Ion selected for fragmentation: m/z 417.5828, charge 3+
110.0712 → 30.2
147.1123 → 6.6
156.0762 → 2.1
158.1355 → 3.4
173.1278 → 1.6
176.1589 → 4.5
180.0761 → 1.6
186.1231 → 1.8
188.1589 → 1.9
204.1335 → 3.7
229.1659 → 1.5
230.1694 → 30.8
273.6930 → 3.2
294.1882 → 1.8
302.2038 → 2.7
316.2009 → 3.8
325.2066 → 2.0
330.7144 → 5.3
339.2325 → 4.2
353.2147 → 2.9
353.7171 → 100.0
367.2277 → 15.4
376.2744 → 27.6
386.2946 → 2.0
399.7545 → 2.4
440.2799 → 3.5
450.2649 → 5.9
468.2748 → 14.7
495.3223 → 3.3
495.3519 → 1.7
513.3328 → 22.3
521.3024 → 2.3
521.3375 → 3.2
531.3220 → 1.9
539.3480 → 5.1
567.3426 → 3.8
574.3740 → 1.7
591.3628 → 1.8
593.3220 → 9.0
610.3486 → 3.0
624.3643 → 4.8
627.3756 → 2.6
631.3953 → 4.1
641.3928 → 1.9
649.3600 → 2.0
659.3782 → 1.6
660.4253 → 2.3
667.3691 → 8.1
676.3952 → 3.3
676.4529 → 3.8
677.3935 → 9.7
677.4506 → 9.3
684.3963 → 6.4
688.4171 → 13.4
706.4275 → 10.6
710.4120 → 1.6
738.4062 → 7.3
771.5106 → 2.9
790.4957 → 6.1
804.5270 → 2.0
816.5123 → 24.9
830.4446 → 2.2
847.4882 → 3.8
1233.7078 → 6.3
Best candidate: [TMT6plex]-HTVGNHK[TMT6plex] (prob. 0.99)
Chemical formula: C49[13C]8H93N15[15N]2O14; Precursor mass error: -2.5 ppm; Intensity explained: 41%; Bond coverage: 6 of 6; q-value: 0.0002; Protein: GMP synthase (glutamine-hydrolyzing) (NEMVEDRAFT_v1g191624, A7SNA7); Protein positions: 240-246; Protein's organism: Nematostella vectensis
Peak identities: y1 +K[TMT6plex] = 376.2744, y2 +H = 513.3328, y3 +N = 627.3756, y4 +G = 684.3963, b1 +[TMT6plex]-H = 367.2277, b2 +T = 468.2748, b3 +V = 567.3426, b4 +G = 624.3643, b5 +N = 738.4062, y2-H2O = 495.3223, y3-NH3 = 610.3486, y4-NH3 = 667.3691, b2-H2O = 450.2649, a1 = 339.2325, a2 = 440.2799, a3 = 539.3480, a5 = 710.4120, immonium H = 110.0712, whole tag = 230.1694

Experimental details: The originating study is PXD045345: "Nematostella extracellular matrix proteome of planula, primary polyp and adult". The specimen is from Nematostella vectensis. Sample details: material: decellularized mesoglea (extracellular matrix). Proteins were subjected to digestion with trypsin. The measurements were made on Q Exactive.